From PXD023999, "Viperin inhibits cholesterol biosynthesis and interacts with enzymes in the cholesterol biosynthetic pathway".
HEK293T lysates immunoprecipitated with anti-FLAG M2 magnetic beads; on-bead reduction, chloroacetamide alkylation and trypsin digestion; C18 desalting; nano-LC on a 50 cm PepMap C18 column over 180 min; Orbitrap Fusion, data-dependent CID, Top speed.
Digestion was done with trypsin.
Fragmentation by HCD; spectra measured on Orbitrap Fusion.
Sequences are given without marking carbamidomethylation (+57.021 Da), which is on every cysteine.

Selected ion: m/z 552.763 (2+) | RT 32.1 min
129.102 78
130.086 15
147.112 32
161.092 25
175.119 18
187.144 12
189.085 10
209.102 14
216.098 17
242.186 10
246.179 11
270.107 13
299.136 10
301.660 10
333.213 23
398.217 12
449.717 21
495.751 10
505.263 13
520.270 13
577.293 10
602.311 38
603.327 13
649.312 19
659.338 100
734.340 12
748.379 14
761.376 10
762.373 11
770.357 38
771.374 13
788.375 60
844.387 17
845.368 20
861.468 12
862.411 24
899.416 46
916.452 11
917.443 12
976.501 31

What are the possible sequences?
* TSQEGPGDSVK	99%

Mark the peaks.
y1-H2O at 129.10, y1-NH3 at 130.09, y1 at 147.11, a2 at 161.09, b2 at 189.09, int. SQ at 216.10, y2 at 246.18, int. PGD at 270.11, b3-H2O at 299.14, y6 2+ at 301.66, y3 at 333.21, y9-H2O 2+ at 449.72, y5 at 505.26, y6 at 602.31, y7 at 659.34, y8-H2O at 770.36, y8 at 788.38, y9-NH3 at 899.42, y9 at 916.45

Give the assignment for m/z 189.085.
The signal at m/z 189.085 is annotated b2: the first 2 residues (TS), charge 1+.

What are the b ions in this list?
b2.